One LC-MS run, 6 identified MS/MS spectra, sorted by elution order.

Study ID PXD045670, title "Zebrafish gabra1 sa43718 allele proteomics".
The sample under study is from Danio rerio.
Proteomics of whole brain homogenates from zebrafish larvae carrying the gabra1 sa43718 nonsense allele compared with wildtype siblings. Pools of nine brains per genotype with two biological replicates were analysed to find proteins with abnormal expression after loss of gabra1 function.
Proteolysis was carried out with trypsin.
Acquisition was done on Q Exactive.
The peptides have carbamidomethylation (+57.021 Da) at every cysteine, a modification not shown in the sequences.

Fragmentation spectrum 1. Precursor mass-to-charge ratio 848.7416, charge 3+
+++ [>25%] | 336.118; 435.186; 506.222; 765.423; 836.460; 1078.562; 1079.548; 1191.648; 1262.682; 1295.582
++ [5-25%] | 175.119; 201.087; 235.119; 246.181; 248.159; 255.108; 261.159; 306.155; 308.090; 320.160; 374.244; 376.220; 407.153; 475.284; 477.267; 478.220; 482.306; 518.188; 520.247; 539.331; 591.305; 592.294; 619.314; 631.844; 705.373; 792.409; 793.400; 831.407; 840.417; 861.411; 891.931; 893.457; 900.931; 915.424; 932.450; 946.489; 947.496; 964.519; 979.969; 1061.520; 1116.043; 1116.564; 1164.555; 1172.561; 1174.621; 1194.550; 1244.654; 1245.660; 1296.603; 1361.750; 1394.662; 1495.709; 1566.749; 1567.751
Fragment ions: 248.159 [y2 +TK]; 376.220 [y3 +Q]; 477.267 [y4 +T]; 592.294 [y5 +D]; 705.373 [y6 +L]; 792.409 [y7 +S]; 893.457 [y8 +T]; 1194.550 [y11 +DGE]; 1295.582 [y12 +T]; 1394.662 [y13 +V]; 1495.709 [y14 +T]; 1566.749 [y15 +A]; 900.931 [y17 2+ +PH]; 979.969 [y19 2+ +SA]; 1172.561 [y23 2+]; 201.087 [b2 +AE]; 1061.520 [y10-H2O]; 891.931 [y17-H2O 2+]; 306.155 [int APH]; 1567.751 [y15 iso1]
Best hit: AENGTISAPHATVTDGETSLDTQTK (confident, 99%)
Probably co-isolated: DGYVALNQAPEGHVVK (2+, m/z 848.94): 246.181 [y2]; 336.118 [b3]; 435.186 [b4]; 482.306 [y4]; 506.222 [b5]; 539.331 [y5]; 765.423 [y7]; 836.460 [y8]; 861.411 [b8]; 932.450 [b9]; 964.519 [y9]; 1078.562 [y10]; 1191.648 [y11]; 1262.682 [y12]; 1361.750 [y13]

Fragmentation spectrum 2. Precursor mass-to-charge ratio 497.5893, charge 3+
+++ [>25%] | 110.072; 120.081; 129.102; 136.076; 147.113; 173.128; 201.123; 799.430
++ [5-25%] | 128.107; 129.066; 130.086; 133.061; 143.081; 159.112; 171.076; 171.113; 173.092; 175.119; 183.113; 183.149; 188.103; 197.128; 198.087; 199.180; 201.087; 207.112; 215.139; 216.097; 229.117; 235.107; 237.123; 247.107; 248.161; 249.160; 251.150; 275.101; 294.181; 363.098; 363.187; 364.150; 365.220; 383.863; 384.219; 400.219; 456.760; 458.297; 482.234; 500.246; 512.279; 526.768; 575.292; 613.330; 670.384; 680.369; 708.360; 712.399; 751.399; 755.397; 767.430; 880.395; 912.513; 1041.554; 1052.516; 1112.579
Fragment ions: 147.113 [y1 +K]; 363.187 [y3 +SE]; 500.246 [y4 +H]; 613.330 [y5 +L]; 712.399 [y6 +V]; 799.430 [y7 +S]; 400.219 [y7 2+]; 912.513 [y8 +L]; 456.760 [y8 2+]; 1041.554 [y9 +E]; 216.097 [b2 +NT]; 129.102 [y1-H2O]; 130.086 [y1-NH3]; 173.092 [y3-H2O 2+]; 482.234 [y4-H2O]; 512.279 [y9-H2O 2+]; 198.087 [b2-H2O]; 188.103 [a2]; 364.150 [int YAE]; 110.072 [imm. H]; 136.076 [imm. Y]
Best hit: NTYAELSVLHSEK (confident, 99%)

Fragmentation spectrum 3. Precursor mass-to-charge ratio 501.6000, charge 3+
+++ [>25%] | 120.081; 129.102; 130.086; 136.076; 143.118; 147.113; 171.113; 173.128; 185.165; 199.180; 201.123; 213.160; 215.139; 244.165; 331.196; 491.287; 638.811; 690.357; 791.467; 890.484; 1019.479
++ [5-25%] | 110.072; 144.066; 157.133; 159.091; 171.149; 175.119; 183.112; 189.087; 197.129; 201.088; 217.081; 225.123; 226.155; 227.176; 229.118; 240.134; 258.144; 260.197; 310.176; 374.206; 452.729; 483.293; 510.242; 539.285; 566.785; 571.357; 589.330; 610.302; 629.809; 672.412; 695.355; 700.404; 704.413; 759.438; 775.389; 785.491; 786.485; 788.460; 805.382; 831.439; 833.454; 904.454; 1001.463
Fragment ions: 147.113 [y1 +K]; 310.176 [y2 +Y]; 539.285 [y4 +TQ]; 904.454 [y7 +IDH]; 452.729 [y7 2+]; 1019.479 [y8 +D]; 510.242 [y8 2+]; 566.785 [y9 2+ +L]; 610.302 [y10 2+ +S]; 638.811 [y11 2+ +G]; 695.355 [y12 2+ +L]; 227.176 [b2 +LL]; 129.102 [y1-H2O]; 130.086 [y1-NH3]; 1001.463 [y8-H2O]; 629.809 [y11-H2O 2+]; 199.180 [a2]; 240.134 [int LGS-H2O]; 258.144 [int LGS]; 110.072 [imm. H]; 136.076 [imm. Y]
Best hit: LLGSLDIDHTQYK (confident, 99%)

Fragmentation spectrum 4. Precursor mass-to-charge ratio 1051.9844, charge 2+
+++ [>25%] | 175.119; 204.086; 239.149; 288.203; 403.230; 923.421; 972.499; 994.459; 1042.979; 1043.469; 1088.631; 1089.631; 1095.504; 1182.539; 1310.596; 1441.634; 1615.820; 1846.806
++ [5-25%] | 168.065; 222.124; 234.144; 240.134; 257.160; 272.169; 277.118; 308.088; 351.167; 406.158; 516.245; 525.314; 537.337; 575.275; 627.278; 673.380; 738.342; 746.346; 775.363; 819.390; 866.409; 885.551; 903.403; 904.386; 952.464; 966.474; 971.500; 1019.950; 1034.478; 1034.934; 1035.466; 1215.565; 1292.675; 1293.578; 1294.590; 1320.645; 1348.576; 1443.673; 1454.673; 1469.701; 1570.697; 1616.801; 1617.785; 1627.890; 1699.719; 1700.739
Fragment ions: 175.119 [y1 +R]; 288.203 [y2 +L]; 403.230 [y3 +D]; 575.275 [y5 +GD]; 738.342 [y6 +Y]; 866.409 [y7 +Q]; 923.421 [y8 +G]; 994.459 [y9 +A]; 1095.504 [y10 +T]; 1182.539 [y11 +S]; 1310.596 [y12 +Q]; 1441.634 [y13 +M]; 1570.697 [y14 +E]; 1699.719 [y15 +E]; 1846.806 [y16 +F]; 257.160 [b2 +QK]; 1700.739 [b15]; 1293.578 [y12-NH3]; 239.149 [b2-H2O]; 240.134 [b2-NH3]; 516.245 [b4-NH3]; 903.403 [b7-H2O]; 904.386 [b7-NH3]; 1348.576 [b12-NH3]; 1042.979 [precursor-H2O 2+]; 1043.469 [precursor-NH3 2+]; 277.118 [int FE]; 406.158 [int FEE]; 1294.590 [y12-NH3 iso1]
Best hit: QKFEEMQSTAGQYGDDLR (fairly confident, 90%)

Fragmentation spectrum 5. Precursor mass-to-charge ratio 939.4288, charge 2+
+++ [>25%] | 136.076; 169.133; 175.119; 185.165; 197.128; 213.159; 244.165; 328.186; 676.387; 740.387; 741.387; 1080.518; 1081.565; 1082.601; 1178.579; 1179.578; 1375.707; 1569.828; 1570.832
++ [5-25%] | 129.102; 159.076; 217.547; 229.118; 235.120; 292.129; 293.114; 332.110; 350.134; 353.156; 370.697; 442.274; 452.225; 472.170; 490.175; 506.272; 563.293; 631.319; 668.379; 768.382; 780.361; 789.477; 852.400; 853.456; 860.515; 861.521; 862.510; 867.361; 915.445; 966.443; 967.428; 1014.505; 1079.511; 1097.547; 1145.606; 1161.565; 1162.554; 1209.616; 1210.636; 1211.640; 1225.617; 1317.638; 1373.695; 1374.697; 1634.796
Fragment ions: 244.165 [y2 +PK]; 631.319 [y5 +NSW]; 768.382 [y6 +H]; 915.445 [y7 +F]; 1014.505 [y8 +V]; 1161.565 [y9 +M(ox)]; 159.076 [b2 +SA]; 490.175 [b5 +SDE]; 129.102 [y1-H2O]; 1097.547 [y9-CH4SO]; 1225.617 [y10-CH4SO]; 472.170 [b5-H2O]
Best hit: SASDEVQM(ox)VFHNSWPK (fairly confident, 90%)

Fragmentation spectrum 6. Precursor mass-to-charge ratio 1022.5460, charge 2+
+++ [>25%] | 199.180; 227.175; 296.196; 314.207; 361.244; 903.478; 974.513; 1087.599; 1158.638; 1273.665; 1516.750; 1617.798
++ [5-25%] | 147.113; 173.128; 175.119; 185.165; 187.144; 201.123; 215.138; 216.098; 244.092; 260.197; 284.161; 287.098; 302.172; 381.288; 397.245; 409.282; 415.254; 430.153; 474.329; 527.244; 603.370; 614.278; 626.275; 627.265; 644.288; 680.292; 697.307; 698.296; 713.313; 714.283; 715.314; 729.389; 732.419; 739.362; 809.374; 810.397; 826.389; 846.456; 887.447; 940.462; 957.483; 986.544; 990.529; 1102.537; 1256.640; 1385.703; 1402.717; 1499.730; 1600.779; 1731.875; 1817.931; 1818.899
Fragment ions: 147.113 [y1 +K]; 260.197 [y2 +I]; 361.244 [y3 +T]; 474.329 [y4 +L]; 603.370 [y5 +E]; 732.419 [y6 +E]; 846.456 [y7 +N]; 903.478 [y8 +G]; 974.513 [y9 +A]; 1087.599 [y10 +L]; 1158.638 [y11 +A]; 1273.665 [y12 +D]; 1402.717 [y13 +E]; 1516.750 [y14 +N]; 1617.798 [y15 +T]; 227.175 [b2 +LL]; 314.207 [b3 +S]; 957.483 [b9]; 1256.640 [y12-NH3]; 1499.730 [y14-NH3]; 1600.779 [y15-NH3]; 296.196 [b3-H2O]; 409.282 [b4-H2O]; 940.462 [b9-NH3]; 199.180 [a2]; 173.128 [int LS-CO]; 187.144 [int LT-CO]; 201.123 [int LS]; 215.138 [int LT]; 216.098 [int TN]; 244.092 [int NE]; 284.161 [int SLT-H2O]; 302.172 [int SLT]; 415.254 [int LSLT]; 430.153 [int NEDA]
Best hit: LLSLTNEDALAGNEELTIK (confident, 99%)